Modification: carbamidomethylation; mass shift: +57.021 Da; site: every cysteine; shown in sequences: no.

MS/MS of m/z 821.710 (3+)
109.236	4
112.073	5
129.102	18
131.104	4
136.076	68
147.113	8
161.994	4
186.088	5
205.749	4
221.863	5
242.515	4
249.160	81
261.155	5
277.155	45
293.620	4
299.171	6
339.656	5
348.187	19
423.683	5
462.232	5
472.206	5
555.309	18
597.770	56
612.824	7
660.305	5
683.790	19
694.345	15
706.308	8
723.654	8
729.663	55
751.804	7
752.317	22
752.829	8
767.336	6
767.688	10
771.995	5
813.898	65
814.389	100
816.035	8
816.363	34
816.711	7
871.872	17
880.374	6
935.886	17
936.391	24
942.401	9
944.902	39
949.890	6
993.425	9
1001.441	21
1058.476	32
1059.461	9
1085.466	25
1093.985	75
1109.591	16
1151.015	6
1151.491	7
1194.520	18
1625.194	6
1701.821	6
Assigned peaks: 147.113 [y1 +K], 261.155 [y2 +N], 1194.520 [y11], 597.770 [y11++], 683.790 [y13++ +GN(+0.98)], 752.317 [y14++ +H], 816.363 [y15++ +Q], 880.374 [y16++ +Q], 944.902 [y17++ +E], 1001.441 [y18++ +I], 1093.985 [y20++ +AN], 277.155 [b2 +YL], 348.187 [b3 +A], 462.232 [b4 +N], 1058.476 [b19++], 129.102 [y1-H2O], 871.872 [y16-NH3++], 935.886 [y17-H2O++], 936.391 [y17-NH3++], 1085.466 [y20-NH3++], 249.160 [a2], 816.035 [p-NH3+++], 186.088 [int AN], 299.171 [int LAN], 136.076 [Y immonium]
Putative peptide: YLANIEQQHGN(+0.98)SGRNSESESNK
ID confidence: 0.98
Modifications: deamidation on N11
Chemical formula: C99H155N33O41
Calculated monoisotopic mass: 2462.1058 Da
Intensity explained: 60%
Bonds covered: 12 of 21
Organism: Homo sapiens
Precursor neutral mass: 2462.108 Da
Stretches of unproven order: Y1-L2, G10-N11, S12-E19

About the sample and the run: The sample under study is from Homo sapiens. Sample conditions: material: colorectal tissue, microdissected cells (FFPE); clinical group: adenoma. Digestion: trypsin. The method of fragmentation was HCD.